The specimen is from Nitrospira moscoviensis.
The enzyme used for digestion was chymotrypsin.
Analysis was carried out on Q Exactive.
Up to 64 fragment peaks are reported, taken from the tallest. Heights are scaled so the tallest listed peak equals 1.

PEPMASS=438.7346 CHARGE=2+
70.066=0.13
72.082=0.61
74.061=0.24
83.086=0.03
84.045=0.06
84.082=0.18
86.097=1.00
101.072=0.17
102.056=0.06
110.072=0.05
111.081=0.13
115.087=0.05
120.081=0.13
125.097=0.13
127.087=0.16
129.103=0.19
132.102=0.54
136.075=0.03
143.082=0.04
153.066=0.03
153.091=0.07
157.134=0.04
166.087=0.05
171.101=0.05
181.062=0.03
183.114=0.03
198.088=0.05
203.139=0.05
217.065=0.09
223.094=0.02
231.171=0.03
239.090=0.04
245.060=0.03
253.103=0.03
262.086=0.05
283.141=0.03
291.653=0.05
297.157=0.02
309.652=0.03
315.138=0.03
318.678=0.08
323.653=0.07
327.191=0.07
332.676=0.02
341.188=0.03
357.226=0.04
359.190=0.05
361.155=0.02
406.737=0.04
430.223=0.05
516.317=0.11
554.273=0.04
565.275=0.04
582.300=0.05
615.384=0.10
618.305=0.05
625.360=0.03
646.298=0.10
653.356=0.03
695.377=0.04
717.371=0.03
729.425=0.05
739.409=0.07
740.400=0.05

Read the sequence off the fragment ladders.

For precursor m/z 438.7346 and charge 2+: neutral mass 875.455 Da.

Reading the y ions from the C-terminus, with water plus a proton (19.018) as the start:
y1 132.102: +113.084 = L/I
y2 231.171: +99.069 = V
y4 516.317: +285.146 = a gap that could be E + R, or V + W
y5 615.384: +99.067 = V
y6 729.425: +114.041 = N
How far from the last y ion to MH+? 147.04 = M(+15.99)

Reading from the N-terminal end, the b series starts at a proton (1.007):
b2 262.086: +261.079 = a gap that could be M(+15.99) + N
b3 361.155: +99.069 = V
b5 646.298: +285.143 = a gap that could be E + R, or V + W
From the last b ion to the whole peptide (MH+ - H2O): 212.15 = a gap that could be L/I + V

These singly charged ions give only part of the sequence: M(ox)NV{285.143}VL. Leu and Ile weigh the same, so both are written L.

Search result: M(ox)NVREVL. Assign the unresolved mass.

Gap 285.143 -> RE (285.144)
Total: 875.453 Da calculated, 875.455 Da from the precursor.

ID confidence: confident
Ion assignments:
132.102  y1
231.171  y2
516.317  y4
615.384  y5
729.425  y6
262.086  b2
361.155  b3
646.298  b5
323.653  b5^2+
198.088  b2-CH4SO
245.060  b2-NH3
297.157  b3-CH4SO
582.300  b5-CH4SO
315.138  b5-NH3^2+
618.305  a5
406.737  precursor-CH4SO^2+
430.223  precursor-NH3^2+
72.082  immonium V
84.045  immonium E-H2O
86.097  immonium L/I
102.056  immonium E